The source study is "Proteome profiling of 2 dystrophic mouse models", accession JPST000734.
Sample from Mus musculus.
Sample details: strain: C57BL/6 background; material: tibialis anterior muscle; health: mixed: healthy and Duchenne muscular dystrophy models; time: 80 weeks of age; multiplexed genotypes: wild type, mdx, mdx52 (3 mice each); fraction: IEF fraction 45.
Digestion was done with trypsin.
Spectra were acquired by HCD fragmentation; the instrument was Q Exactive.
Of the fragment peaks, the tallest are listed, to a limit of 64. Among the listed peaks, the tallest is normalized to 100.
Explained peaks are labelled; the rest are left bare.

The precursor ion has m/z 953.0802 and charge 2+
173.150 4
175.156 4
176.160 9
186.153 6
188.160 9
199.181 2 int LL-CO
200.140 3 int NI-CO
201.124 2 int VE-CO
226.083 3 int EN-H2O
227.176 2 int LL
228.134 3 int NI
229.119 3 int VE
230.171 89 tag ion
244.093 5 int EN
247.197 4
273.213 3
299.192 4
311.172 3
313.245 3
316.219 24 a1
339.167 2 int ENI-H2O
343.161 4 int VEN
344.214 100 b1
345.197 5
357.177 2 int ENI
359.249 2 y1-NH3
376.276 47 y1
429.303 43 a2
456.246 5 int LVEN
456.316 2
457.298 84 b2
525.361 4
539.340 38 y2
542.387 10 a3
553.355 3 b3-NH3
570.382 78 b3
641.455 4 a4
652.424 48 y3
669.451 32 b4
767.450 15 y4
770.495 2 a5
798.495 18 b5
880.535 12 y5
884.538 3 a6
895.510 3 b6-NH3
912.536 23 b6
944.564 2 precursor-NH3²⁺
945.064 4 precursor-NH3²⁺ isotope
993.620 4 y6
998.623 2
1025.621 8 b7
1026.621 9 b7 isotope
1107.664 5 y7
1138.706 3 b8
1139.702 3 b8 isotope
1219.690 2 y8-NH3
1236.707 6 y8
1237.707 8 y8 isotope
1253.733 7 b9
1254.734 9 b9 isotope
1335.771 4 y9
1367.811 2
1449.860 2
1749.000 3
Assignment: (tmt)-NLLVENIIDIYK(tmt)
Estimated probability: 99%
Competing matches: none close
Modified residues: a TMT 6/10/11-plex tag on the N-terminus and a TMT 6/10/11-plex tag on K12 | Molecular formula: C83[13C]8H151N17[15N]2O24 | Precursor error: +3.7 ppm | Backbone bonds with an ion: 11 of 11 | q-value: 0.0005 | Precursor neutral mass: 1904.146 Da | Order not fixed by the main ion series: none